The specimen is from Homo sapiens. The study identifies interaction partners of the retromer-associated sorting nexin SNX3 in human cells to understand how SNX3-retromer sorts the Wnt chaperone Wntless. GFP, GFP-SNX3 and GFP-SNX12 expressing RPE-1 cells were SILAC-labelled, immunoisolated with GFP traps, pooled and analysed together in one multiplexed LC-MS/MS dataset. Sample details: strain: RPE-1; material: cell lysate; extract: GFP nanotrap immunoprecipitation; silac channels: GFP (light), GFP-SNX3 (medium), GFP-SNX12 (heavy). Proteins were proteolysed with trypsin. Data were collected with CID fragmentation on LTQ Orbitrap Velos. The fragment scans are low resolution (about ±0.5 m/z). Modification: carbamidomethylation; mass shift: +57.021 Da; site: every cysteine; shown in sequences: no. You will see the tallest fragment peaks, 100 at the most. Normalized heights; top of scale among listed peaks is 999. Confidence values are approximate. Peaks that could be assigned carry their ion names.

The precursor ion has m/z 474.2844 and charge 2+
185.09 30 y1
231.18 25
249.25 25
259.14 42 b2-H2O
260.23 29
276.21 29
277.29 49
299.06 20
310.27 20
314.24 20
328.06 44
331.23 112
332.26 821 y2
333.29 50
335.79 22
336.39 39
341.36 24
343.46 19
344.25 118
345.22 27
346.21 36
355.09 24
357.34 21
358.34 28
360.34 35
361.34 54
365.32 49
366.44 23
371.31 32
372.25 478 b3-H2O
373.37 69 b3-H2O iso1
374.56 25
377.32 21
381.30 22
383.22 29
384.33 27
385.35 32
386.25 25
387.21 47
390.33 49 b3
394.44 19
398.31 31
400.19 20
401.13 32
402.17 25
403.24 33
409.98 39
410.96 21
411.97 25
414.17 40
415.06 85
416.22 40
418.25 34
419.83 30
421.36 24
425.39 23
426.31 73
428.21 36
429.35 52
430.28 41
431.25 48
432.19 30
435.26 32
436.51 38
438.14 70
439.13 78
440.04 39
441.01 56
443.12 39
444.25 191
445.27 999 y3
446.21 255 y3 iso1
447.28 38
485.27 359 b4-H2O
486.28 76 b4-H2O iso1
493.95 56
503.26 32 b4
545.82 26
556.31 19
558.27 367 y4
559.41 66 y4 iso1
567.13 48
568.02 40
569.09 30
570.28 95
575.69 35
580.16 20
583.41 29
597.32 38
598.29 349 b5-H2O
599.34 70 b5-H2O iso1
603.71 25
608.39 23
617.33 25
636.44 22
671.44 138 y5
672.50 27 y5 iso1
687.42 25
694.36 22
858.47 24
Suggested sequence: EFLLIFR[Label:13C(6)15N(4)] (prob. 99%)
Modifications: a heavy SILAC label on R7
Formula: C41[13C]6H72N6[15N]4O10
Calculated monoisotopic mass: 946.5516 Da
Bond coverage: 5 of 6
From protein: EF-hand domain-containing protein D2 (EFHD2, Q96C19)
Taxon: Homo sapiens
Residues whose order the peaks leave open: E1-F2